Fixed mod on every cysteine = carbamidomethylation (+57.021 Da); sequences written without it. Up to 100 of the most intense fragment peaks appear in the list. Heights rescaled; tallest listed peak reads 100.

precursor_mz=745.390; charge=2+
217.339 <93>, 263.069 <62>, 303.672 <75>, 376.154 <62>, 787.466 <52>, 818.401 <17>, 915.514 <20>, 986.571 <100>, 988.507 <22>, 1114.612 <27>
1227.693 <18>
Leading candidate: M(ox)DLQAQLEELRK
Estimated confidence: fairly confident, 90%
Close rivals: none
Mods: oxidation on M1 | Elemental formula: C62H108N18O22S | Theoretical neutral mass: 1488.7606 Da | Protein's organism: Streptococcus mutans | Observed mass: 1488.765 Da | Stretches of unproven order: M1-D2, L7-K12
Annotated peaks:
| m/z | ion |
|---|---|
| 263.069 | b2 |
| 376.154 | b3 |
| 787.466 | y6 |
| 915.514 | y7 |
| 986.571 | y8 |
| 1114.612 | y9 |
| 1227.693 | y10 |

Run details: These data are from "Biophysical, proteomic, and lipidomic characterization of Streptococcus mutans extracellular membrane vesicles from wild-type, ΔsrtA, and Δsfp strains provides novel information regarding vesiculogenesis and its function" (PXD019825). Sample source (organism): Streptococcus mutans serotype C. Bligh and Dyer protein extraction, trypsin/Lys-C digestion, nanoLC on C18 with a 260 min gradient, Q Exactive HF Orbitrap, label-free, data-dependent acquisition. Experimental condition: material: cytoplasmic membrane; medium: Terleckyj defined medium; genotype: wild type. Proteolysis was carried out with trypsin. Which instrument? Q Exactive HF.